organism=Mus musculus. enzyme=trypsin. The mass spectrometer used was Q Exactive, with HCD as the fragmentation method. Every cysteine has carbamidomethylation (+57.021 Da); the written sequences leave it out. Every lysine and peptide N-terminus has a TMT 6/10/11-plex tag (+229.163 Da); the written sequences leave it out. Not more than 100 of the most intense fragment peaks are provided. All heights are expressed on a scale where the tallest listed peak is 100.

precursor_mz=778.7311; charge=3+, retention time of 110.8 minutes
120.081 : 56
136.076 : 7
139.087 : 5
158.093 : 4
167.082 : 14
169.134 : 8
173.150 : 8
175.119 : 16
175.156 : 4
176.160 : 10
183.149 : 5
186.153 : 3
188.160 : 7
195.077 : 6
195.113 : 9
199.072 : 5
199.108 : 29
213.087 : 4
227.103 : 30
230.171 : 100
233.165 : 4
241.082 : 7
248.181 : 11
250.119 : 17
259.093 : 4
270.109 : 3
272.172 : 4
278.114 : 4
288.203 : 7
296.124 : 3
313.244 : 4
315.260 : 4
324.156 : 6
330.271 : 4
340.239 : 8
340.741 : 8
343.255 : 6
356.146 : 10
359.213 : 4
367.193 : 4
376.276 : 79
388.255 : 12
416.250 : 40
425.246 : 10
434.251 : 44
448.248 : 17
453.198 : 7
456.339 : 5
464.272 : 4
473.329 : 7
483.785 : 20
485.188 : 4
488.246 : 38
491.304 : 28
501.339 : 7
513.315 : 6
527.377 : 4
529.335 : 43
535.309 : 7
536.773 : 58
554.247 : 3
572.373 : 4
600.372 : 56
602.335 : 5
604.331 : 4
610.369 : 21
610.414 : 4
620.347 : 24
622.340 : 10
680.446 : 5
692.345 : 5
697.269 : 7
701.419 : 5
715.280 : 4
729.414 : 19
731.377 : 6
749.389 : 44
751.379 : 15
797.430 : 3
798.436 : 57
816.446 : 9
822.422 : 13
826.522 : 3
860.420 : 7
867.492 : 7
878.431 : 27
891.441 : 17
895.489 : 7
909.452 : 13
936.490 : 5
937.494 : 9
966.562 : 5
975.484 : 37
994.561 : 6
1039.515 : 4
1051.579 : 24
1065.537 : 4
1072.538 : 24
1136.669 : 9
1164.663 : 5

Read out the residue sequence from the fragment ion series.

The neutral mass is 2333.171 Da for the 3+ precursor at m/z 778.7311.

y ions in order from the C-terminus, measured from water plus a proton (19.018):
y1 376.276: +357.258 = K(+229.16)
y2 491.304: +115.028 = D
y3 620.347: +129.043 = E
y4 749.389: +129.042 = E
y5 878.431: +129.042 = E
y6 975.484: +97.053 = P
y7 1072.538: +97.054 = P
Gap from the last y ion to MH+: 1261.64 = a gap (residues unknown)

b series from the N-terminal end, starting value H+ (1.007):
b1 416.250: +415.243 = W with the terminal +229.16
b2 529.335: +113.085 = L/I
b3 600.372: +71.037 = A
b4 729.414: +129.042 = E

From b 729.414, y 1072.538 and the neutral mass: 533.23 = a gap (residues unknown)

These steps get as far as WLAE[gap 533.23]PPEEEDK, leaving the gaps open. L is written for L/I.

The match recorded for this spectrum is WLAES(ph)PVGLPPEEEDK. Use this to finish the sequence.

533.23 Da is S(ph)PVGL, whose residues add up to 533.225.
The whole peptide comes to 2333.160 Da, against 2333.171 measured.

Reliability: 99%
Assigned peaks:
195.113,int. PP
199.108,int. PE-CO
227.103,int. PE
230.171,tag ion
241.082,int. EE-H2O
259.093,int. EE
324.156,int. PPE
356.146,int. PEE
376.276,y1+
388.255,a1+
416.250,b1+
453.198,int. PPEE
485.188,int. PEEE
488.246,y6++
491.304,y2+
501.339,a2+
529.335,b2+
536.773,y7++
572.373,a3+
600.372,b3+
602.335,y3-H2O+
620.347,y3+
697.269,int. PPEEED
701.419,a4+
729.414,b4+
731.377,y4-H2O+
749.389,y4+
798.436,b5-H3PO4+
860.420,y5-H2O+
878.431,y5+
895.489,b6-H3PO4+
975.484,y6+
994.561,b7-H3PO4+
1051.579,b8-H3PO4+
1072.538,y7+
1164.663,b9-H3PO4+